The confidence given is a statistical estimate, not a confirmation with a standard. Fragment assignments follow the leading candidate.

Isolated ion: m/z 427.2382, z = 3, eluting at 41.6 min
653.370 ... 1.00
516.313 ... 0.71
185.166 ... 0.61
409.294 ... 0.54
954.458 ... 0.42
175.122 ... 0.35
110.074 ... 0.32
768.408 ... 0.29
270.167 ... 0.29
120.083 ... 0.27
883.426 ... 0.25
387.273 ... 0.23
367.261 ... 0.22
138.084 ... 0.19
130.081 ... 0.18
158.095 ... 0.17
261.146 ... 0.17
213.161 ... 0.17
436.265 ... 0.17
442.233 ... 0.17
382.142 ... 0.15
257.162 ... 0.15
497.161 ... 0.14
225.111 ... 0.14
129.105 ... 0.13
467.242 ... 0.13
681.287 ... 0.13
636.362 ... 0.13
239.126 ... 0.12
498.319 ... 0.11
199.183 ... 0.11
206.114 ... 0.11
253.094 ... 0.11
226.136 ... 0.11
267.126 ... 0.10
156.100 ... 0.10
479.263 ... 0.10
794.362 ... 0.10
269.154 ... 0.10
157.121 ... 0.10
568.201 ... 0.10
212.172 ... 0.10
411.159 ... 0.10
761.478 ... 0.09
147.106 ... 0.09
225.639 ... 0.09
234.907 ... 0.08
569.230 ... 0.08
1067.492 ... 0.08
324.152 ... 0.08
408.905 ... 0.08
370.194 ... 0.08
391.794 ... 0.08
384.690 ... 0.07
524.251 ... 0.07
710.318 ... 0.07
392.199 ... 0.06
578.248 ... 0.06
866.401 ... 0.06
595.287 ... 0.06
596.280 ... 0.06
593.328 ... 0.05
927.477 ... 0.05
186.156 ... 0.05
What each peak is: y_5 at 653.370; y_4 at 516.313; a_2 at 185.166; y_8 at 954.458; y_1 at 175.122; y_6 at 768.408; y_7 at 883.426; y_3 at 387.273; y_1-NH3 at 158.095; b_2 at 213.161; y_2-NH3 at 257.162; internal DDHE at 497.161; internal DH at 253.094; internal HEIV at 479.263; y_7-NH3 at 866.401
Ranked matches:
* VLLADDHEIVR [almost certain]
Modifications: none
Chemical formula: C56H94N16O18
Calculated monoisotopic mass: 1278.6932 Da
Mass error: -0.3 ppm
Protein's organism: Corynebacterium glutamicum
Measured neutral mass: 1278.693 Da
Order taken from the database: V1-L2, I9-V10

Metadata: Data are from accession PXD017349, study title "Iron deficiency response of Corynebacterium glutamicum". Source species: Corynebacterium glutamicum ATCC 13032. Cells disrupted by bead beating; soluble proteins digested in solution with trypsin; ultrafiltered through a 10 kDa filter; nanoLC-MS/MS shotgun (DDA) and SWATH-MS on a TripleTOF 6600. The sample: strain: ATCC 13032; genotype: wild type; material: cells; medium: glucose minimal medium; time: late exponential phase; treatment: regular iron; dose: 36 µM iron. Digestion of the proteins employed trypsin. Which instrument? TripleTOF 6600.